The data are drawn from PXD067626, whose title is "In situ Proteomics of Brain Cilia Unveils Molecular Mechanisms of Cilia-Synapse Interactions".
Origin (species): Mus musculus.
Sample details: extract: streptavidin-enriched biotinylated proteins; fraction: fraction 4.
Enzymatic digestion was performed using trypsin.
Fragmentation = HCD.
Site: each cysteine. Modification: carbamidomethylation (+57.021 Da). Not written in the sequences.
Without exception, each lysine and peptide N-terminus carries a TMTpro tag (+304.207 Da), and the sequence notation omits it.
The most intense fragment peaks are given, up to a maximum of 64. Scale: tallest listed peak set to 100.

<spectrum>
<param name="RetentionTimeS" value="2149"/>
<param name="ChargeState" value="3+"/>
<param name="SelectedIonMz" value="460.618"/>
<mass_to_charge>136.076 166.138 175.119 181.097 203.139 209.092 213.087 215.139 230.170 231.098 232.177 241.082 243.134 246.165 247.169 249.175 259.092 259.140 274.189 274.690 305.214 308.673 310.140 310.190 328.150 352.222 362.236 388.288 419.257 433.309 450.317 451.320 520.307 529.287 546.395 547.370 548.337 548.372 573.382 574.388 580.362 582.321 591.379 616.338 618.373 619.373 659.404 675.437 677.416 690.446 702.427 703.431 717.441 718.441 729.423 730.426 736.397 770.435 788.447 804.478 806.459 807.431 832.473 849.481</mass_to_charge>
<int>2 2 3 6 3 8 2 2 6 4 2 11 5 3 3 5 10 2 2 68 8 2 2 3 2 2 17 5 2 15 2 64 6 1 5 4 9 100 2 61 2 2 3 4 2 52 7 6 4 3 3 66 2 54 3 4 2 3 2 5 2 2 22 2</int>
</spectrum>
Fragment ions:
y1: 451.320
y2: 548.372
y2²⁺: 274.690
y3: 677.416
y4: 806.459
b1: 362.236
b3: 574.388
b4: 703.431
b5: 832.473
y3-H2O: 659.404
y4-H2O: 788.447
a2: 433.309
a3: 546.395
a4: 675.437
a5: 804.478
internal IE-CO: 215.139
internal EE-CO: 231.098
internal EE-H2O: 241.082
internal IE: 243.134
internal EE: 259.092
intact tag: 305.214
Best match: GVIEEPK
Confidence in the match: high
Elemental formula: C50[13C]14H108N10[15N]4O18
Matched intensity: 67%
Protein match: Glucose-induced degradation protein 8 homolog (Gid8, Q9D7M1)
Organism: Mus musculus
Neutral mass: 1378.832 Da
Order not fixed by the main ion series: V2-I3